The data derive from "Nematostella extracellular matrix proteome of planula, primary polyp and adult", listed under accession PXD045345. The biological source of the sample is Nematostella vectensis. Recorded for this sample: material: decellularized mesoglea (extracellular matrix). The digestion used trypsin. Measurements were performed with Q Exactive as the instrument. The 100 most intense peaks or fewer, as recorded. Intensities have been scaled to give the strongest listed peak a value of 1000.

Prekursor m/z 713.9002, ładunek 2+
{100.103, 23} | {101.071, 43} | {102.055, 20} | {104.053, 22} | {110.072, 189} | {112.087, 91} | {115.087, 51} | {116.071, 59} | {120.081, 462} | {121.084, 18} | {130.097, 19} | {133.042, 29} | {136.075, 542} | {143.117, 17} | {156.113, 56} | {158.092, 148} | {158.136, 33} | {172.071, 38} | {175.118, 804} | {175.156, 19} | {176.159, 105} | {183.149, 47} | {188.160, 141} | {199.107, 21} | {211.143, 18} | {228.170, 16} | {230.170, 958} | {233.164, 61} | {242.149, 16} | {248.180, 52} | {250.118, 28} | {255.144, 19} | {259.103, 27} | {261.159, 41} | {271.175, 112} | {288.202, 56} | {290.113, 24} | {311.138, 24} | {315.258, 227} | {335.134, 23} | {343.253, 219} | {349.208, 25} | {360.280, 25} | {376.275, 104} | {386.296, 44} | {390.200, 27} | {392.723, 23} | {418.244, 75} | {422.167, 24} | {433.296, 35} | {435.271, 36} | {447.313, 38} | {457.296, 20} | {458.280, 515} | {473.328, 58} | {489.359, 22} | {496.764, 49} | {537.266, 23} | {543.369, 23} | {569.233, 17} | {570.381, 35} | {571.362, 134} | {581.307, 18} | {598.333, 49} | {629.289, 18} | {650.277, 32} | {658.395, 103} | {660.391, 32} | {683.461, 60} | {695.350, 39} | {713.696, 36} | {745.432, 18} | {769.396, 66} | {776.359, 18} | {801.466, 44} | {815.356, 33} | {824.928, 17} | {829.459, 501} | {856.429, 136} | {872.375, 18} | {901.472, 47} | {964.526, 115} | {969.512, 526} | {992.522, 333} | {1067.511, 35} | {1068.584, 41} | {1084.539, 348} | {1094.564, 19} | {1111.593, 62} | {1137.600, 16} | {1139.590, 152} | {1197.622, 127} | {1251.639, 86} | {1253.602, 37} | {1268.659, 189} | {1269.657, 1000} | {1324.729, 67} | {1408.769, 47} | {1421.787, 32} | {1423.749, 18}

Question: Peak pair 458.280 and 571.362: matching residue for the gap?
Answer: The peaks are 113.082 apart, matching leucine or isoleucine (L/I) with residue mass 113.084.

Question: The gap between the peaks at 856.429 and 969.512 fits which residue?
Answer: The distance between the peaks is 113.083, which fits the residue mass of leucine or isoleucine (L/I), 113.084.

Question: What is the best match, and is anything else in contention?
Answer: [TMT6plex]-IDLSGNYFLR
How sure: firm
Runners-up: none

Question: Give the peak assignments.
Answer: 230.170 -> intact tag, 175.118 -> y1, 136.075 -> Y immonium, 969.512 -> y8, 458.280 -> b2, 829.459 -> b6, 120.081 -> F immonium, 1084.539 -> y9, 992.522 -> b7, 315.258 -> a1, 343.253 -> b1, 1139.590 -> b8, 158.092 -> y1-NH3, 856.429 -> y7, 571.362 -> b3, 964.526 -> a7, 271.175 -> y2-NH3, 658.395 -> b4, 112.087 -> R-NH3 immonium, 418.244 -> y3-NH3, 769.396 -> y6, 1111.593 -> a8, 233.164 -> int. FL-CO, 288.202 -> y2, 598.333 -> y4, 801.466 -> a6, 261.159 -> int. FL, 695.350 -> y5-NH3, 172.071 -> int. GN, 435.271 -> y3, 1067.511 -> y9-NH3, 259.103 -> int. SGN, 422.167 -> int. SGNY, 311.138 -> int. YF, 543.369 -> a3, 335.134 -> int. GNY, 581.307 -> y4-NH3, 121.084 -> F immonium isotope

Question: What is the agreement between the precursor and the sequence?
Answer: The m/z calculates to 713.8982, so the error is +2.8 ppm.

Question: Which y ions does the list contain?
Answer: y1, y2, y3, y4, y6, y7, y8 and y9.